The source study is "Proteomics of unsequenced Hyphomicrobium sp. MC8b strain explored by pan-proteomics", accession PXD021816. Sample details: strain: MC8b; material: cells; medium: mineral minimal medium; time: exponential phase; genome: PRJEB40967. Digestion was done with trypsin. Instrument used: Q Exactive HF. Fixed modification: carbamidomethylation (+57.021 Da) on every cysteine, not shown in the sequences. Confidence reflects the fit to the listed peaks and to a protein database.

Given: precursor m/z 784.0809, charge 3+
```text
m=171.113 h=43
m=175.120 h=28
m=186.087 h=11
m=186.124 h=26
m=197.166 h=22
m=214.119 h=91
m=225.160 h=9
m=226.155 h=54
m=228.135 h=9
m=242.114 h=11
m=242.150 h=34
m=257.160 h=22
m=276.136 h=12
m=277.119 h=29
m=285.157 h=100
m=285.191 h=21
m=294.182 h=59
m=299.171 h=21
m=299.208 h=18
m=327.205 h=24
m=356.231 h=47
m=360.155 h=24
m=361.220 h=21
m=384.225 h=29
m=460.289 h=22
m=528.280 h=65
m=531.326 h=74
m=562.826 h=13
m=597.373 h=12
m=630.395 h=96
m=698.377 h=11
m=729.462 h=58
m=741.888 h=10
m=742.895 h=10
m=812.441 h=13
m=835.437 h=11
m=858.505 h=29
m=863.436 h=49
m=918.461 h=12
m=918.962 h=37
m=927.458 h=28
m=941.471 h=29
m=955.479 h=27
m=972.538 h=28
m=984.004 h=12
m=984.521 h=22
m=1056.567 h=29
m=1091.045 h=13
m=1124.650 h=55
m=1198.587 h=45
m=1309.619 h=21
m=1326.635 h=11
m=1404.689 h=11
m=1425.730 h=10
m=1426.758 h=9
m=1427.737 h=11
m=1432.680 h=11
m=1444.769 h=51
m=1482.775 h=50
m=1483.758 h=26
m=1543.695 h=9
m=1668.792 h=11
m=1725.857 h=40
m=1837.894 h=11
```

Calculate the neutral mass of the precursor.
2349.221 Da = 3 × (m/z − 1.00728).

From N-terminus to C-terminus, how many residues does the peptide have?
Peptide length = 21 residues.

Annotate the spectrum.
  175.12 y1
  361.22 y3
  460.29 y4
  531.33 y5
  630.40 y6
  729.46 y7
  858.51 y8
  1444.77 y13
  276.14 b3
  257.16 y5-18^2+
  356.23 y7-18^2+
  1426.76 y13-18
  360.16 int. PFD

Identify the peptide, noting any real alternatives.
GAFEYLPKPFDLNEVVAVVSR
Probability correct: 90%
Another precursor seems to contribute: AIGGVVQGWGGEDVRLLDAYFK, 3+, precursor 784.08. Ions: b3 242.15, y2 294.18, b4 299.17, y4 528.28, y9 1124.65, y15 1725.86